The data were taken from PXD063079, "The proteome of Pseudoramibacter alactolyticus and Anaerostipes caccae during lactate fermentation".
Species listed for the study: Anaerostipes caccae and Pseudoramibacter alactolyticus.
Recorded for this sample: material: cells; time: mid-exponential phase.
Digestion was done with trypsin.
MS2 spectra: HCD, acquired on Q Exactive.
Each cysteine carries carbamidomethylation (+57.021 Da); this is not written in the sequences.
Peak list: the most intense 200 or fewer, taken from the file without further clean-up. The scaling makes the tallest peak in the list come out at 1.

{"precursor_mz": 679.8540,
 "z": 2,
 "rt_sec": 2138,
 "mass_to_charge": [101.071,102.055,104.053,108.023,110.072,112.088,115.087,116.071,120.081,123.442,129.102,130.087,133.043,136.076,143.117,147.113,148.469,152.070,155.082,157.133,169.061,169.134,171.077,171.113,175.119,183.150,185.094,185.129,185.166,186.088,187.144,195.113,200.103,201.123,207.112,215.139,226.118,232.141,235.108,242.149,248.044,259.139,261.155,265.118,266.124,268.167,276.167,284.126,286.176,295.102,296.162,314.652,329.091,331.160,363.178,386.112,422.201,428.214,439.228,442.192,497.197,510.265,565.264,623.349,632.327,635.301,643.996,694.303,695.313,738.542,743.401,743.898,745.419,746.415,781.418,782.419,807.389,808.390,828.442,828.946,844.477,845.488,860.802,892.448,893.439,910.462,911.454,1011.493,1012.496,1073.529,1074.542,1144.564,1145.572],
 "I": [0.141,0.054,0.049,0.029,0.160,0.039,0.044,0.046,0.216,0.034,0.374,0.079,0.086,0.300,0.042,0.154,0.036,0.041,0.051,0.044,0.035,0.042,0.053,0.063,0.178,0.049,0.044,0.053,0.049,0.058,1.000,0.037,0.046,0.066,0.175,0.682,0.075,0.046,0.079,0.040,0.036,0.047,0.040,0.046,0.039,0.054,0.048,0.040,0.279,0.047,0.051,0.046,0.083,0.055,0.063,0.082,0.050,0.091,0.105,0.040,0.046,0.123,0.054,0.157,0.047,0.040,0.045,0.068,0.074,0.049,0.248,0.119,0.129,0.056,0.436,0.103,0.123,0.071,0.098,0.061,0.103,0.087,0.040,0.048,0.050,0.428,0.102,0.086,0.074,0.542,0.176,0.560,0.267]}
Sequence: TLAYESALAYTR
Estimated confidence: 99%
Calculated mass: 1357.6878 Da | Precursor error: +4.2 ppm | Backbone bonds with an ion: 9 of 11 | Precursor neutral mass: 1357.693 Da | Residues the ladder does not order: T1-L2, S6-A7
Ions assigned:
ion	m/z
immonium E	102.055
immonium R-NH3	112.088
immonium Y	136.076
LA-CO internal	157.133
y1	175.119
LA internal	185.129
a2	187.144
AY-CO internal	207.112
b2	215.139
AY internal	235.108
y2-NH3	259.139
YT internal	265.118
b3-H2O	268.167
y2	276.167
b3	286.176
y3-NH3	422.201
y3	439.228
y4	510.265
y5	623.349
y7	781.418
y7 13C	782.419
y8-H2O	892.448
y8-NH3	893.439
y8	910.462
y9	1073.529
y9 13C	1074.542
y10	1144.564
y10 13C	1145.572